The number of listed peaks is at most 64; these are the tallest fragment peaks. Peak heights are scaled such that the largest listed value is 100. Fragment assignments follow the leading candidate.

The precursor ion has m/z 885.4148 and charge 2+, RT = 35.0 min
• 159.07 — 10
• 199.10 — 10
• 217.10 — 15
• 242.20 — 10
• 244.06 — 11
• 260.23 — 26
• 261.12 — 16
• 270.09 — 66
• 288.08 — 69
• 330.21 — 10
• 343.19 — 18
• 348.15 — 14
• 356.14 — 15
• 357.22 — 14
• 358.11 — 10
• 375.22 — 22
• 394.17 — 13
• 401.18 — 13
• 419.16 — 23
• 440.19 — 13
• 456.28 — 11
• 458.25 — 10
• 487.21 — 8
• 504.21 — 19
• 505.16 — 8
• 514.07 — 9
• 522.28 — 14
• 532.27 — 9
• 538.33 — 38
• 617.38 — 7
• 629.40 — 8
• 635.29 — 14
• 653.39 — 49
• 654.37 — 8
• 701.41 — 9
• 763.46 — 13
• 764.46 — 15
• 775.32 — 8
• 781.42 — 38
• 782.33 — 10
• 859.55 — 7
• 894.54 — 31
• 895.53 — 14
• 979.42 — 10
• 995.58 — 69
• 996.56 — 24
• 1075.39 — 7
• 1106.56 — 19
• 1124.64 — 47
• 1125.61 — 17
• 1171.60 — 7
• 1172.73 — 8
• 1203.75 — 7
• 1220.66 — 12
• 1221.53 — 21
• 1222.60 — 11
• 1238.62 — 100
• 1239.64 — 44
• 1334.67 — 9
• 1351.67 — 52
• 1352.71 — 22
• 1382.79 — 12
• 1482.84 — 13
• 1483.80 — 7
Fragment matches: 159.07 = b2; 242.20 = y2-H2O; 260.23 = y2; 270.09 = b3-H2O; 288.08 = b3; 375.22 = y3; 401.18 = b4-H2O; 419.16 = b4; 504.21 = a5; 532.27 = b5; 538.33 = y4; 629.40 = b6-NH3; 635.29 = y5-H2O; 653.39 = y5; 654.37 = y5 M+1; 763.46 = y6-H2O; 764.46 = y6-NH3; 775.32 = b7; 781.42 = y6; 782.33 = y6 M+1; 859.55 = b8-NH3; 894.54 = y7; 895.53 = y7 M+1; 995.58 = y8; 996.56 = y8 M+1; 1106.56 = y9-H2O; 1124.64 = y9; 1125.61 = y9 M+1; 1220.66 = y10-H2O; 1238.62 = y10; 1239.64 = y10 M+1; 1334.67 = y11-NH3; 1351.67 = y11; 1352.71 = y11 M+1; 1482.84 = y12; 1483.80 = y12 M+1
Candidate sequences: {"ASEMLNETLQDYDLK": "confident"}
Modified residues: none | Formula: C75H120N18O29S | Monoisotopic mass: 1768.8189 Da | Error: -2.2 ppm | Explained intensity: 75% | Bonds covered: 12 of 14 | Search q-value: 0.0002 | Precursor neutral mass: 1768.815 Da | Residues whose order the peaks leave open: A1-S2, L14-K15

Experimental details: Recorded for this sample: organism: enrichment culture (Acetobacterium wieringae and Comamonas sp.); material: cells; medium: H2/bicarbonate minimal medium; treatment: no isoprene; time: 10 days. enzyme=trypsin. Precursors were fragmented using HCD; instrument: Orbitrap Fusion Lumos. MS2 resolution: low (0.5 m/z tolerance).